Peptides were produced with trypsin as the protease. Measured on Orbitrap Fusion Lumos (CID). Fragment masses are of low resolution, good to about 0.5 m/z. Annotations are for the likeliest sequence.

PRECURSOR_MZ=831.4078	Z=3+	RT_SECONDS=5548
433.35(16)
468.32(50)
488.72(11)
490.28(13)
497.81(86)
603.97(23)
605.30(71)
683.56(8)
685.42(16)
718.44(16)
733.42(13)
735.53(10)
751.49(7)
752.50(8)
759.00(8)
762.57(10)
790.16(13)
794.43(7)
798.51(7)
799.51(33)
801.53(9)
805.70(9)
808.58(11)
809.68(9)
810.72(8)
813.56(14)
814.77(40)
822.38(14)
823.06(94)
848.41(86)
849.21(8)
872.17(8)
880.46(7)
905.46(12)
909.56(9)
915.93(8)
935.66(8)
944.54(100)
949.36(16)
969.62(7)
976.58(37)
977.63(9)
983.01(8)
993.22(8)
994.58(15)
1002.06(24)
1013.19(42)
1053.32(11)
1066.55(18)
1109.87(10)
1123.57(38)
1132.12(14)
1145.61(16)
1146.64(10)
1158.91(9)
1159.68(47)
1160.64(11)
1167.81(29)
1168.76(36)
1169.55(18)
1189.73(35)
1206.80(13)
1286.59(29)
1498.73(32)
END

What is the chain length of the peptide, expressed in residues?
Peptide length = 20 residues.

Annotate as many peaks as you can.
468.32 y4 | 752.50 y6 | 433.35 y7 2+ | 994.58 y8 | 497.81 y8 2+ | 1206.80 y10 | 603.97 y10 2+ | 685.42 y11 2+ | 759.00 y12 2+ | 794.43 y13 2+ | 823.06 y14 2+ | 880.46 y15 2+ | 915.93 y16 2+ | 944.54 y17 2+ | 1002.06 y18 2+ | 1066.55 y19 2+ | 490.28 b2 | 605.30 b3 | 733.42 b5 | 848.41 b6 | 905.46 b7 | 1123.57 b9 | 1286.59 b10 | 1498.73 b12 | 814.77 b13 2+ | 1013.19 b16 2+ | 1159.68 b19 2+ | 735.53 y6-NH3 | 935.66 y17-H2O 2+ | 993.22 y18-H2O 2+ | 683.56 b11-H2O 2+ | 976.58 b8 or y8-H2O

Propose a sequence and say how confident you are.
[TMT6plex]-MEDGADGAFYPDEIQRPPVR (high)